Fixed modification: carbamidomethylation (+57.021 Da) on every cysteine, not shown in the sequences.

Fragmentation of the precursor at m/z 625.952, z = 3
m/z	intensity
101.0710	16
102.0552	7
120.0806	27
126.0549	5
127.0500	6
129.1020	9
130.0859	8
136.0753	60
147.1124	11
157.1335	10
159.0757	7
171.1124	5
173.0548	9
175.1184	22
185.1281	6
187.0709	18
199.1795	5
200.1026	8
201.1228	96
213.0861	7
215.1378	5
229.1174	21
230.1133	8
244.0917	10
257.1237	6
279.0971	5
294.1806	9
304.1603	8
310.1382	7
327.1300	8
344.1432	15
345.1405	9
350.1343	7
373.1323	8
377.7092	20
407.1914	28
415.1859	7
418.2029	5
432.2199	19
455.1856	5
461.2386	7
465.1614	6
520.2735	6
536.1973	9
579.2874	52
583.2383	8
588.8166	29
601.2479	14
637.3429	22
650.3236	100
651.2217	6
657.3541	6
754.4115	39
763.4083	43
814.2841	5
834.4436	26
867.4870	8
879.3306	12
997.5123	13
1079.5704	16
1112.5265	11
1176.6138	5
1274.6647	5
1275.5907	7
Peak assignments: 175.1184 [y1], 304.1603 [y2], 432.2199 [y3], 579.2874 [y4], 650.3236 [y5], 763.4083 [y6], 834.4436 [y7], 997.5123 [y8], 1112.5265 [y9], 1275.5907 [y10], 229.1174 [b2], 344.1432 [b3], 415.1859 [b4], 601.2479 [b6], 879.3306 [b8], 583.2383 [b6-H2O], 201.1228 [a2], 157.1335 [internal AI-CO], 159.0757 [internal DA-CO], 185.1281 [internal AI], 187.0709 [internal DA], 244.0917 [internal DAG], 279.0971 [internal YD], 350.1343 [internal GEY], 373.1323 [internal DAGE], 465.1614 [internal GEYD], 101.0710 [imm Q], 102.0552 [imm E], 120.0806 [imm F], 136.0753 [imm Y]
Ranking:
* DIDAGEYDYAIAFQER | confident, 99%
Modifications: none | Calculated mass: 1874.8323 Da | Matched intensity: 66% | Backbone bonds with an ion: 13 of 15 | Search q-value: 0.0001 | Measured neutral mass: 1874.834 Da | Order not shown by the fragments: D1-I2, G5-E6

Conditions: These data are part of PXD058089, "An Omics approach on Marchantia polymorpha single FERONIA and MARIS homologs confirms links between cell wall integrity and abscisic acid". The sample derives from Marchantia polymorpha. Recorded for this sample: run type: fraction series; material: thallus with rhizoids; pooled conditions: Tak-1, Tak-2, Mpfer-1, Mpmri-1; extract: strong cation exchange fractionation; fraction: SCX fraction 5. Proteolysis was carried out with trypsin. Instrument: Q Exactive Plus, HCD.